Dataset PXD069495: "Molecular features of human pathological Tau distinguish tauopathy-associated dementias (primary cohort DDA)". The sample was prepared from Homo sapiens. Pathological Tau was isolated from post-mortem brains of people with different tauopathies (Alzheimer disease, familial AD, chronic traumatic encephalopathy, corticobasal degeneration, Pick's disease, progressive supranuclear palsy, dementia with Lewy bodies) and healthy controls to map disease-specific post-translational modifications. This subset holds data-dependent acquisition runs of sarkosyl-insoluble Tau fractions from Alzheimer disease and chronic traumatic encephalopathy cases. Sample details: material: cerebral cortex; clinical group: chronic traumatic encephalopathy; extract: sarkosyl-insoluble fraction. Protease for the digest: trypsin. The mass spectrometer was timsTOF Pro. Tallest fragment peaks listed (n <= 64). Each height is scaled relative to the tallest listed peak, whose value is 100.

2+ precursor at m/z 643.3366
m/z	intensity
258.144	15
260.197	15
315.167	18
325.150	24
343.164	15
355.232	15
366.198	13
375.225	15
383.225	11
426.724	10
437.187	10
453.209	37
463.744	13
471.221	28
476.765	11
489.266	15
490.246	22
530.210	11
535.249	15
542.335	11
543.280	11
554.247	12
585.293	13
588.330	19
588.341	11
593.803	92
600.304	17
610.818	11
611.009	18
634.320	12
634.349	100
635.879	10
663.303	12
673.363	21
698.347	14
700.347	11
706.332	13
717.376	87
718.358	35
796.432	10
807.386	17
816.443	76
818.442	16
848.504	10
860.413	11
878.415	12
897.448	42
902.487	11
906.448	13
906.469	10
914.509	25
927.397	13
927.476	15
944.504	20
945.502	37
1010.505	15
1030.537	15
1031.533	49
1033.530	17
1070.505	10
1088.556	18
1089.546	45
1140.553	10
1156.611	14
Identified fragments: 260.20 = y2 +IK; 375.23 = y3 +D; 489.27 = y4 +N; 588.33 = y5 +V; 717.38 = y6 +E; 816.44 = y7 +V; 945.50 = y8 +Q(deam); 1089.55 = y10 +GS; 593.80 = y11(2+) +P; 698.35 = b7; 700.35 = y6-17; 927.48 = y8-18; 585.29 = y11-17(2+); 634.32 = precursor-18(2+); 325.15 = internal-EVN-18; 343.16 = internal-EVN
ID: VPGSQ(deam)VEVNDIK 35%
Precursor neutral mass: 1284.659 Da